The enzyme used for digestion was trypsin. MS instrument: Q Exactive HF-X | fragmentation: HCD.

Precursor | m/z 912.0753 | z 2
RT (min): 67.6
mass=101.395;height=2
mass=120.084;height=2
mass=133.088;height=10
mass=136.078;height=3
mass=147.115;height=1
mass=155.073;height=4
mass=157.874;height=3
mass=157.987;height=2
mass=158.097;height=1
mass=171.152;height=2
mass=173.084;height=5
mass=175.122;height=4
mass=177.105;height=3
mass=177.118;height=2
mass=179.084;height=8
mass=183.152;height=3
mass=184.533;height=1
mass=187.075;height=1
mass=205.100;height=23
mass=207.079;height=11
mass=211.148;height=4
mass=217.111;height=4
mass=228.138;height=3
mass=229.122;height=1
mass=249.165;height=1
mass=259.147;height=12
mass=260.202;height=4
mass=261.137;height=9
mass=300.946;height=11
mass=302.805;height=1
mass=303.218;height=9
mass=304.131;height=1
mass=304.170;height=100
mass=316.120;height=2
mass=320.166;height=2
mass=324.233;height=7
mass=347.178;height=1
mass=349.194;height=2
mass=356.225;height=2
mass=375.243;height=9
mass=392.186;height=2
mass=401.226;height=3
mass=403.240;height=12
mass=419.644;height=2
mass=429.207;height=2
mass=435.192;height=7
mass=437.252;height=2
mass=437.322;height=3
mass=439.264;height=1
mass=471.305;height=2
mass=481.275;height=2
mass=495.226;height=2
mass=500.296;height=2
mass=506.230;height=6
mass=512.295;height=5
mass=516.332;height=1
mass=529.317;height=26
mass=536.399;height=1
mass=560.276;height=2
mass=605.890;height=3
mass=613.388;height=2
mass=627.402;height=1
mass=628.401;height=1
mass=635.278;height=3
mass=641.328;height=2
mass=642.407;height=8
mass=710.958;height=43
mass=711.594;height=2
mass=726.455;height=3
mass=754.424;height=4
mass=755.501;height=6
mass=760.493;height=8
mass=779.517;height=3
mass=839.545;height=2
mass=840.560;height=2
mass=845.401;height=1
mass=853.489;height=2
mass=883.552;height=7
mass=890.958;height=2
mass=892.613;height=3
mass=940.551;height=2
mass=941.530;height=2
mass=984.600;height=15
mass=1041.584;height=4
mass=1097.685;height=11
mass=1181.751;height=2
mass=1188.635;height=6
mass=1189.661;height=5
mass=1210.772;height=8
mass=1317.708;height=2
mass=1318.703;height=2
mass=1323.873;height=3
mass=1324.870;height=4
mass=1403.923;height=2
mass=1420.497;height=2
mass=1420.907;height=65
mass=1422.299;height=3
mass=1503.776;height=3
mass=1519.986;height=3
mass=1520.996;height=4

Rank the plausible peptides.
GFVVPILLTQLLPEKR - 99%

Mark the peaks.
175.122 y1
303.218 y2
529.317 y4
642.407 y5
755.501 y6
883.552 y7
984.600 y8
1097.685 y9
1210.772 y10
605.890 y10++
1323.873 y11
1420.907 y12
710.958 y12++
1519.986 y13
760.493 y13++
205.100 b2
304.170 b3
403.240 b4
500.296 b5
613.388 b6
726.455 b7
839.545 b8
1181.751 b11
158.097 y1-NH3
512.295 y4-NH3
177.105 a2
375.243 a4
183.152 int. PI-CO
211.148 int. PI
324.233 int. PIL
437.322 int. PILL
120.084 F immonium
1324.870 y11 M+1
1520.996 y13 M+1

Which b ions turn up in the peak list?
b2, b3, b4, b5, b6, b7, b8 and b11.